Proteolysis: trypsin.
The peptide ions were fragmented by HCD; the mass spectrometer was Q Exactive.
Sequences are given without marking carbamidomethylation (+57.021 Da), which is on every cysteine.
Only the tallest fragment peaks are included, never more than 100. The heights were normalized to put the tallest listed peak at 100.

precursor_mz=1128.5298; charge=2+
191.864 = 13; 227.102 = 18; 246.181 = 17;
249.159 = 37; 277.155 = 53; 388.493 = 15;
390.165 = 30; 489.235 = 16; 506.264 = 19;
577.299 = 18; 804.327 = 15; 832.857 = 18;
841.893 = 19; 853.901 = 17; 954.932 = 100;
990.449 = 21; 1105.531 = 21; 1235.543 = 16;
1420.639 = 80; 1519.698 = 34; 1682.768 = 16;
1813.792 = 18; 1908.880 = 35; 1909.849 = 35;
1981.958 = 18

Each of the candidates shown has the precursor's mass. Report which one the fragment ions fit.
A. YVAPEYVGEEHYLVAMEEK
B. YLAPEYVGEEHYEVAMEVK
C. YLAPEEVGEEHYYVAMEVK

Candidate B. Number of matched b and y ions: 0 for A, 12 for B and 9 for C.

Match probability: 0.99
Ion assignments:
954.932,y16++
1420.639,y12
277.155,b2
249.159,a2
1908.880,y16
1519.698,y13
390.165,internal PEY
990.449,y17++
1105.531,y9
841.893,y14++
506.264,y4
227.102,internal PE
577.299,y5
246.181,y2
1682.768,y14
489.235,y4-NH3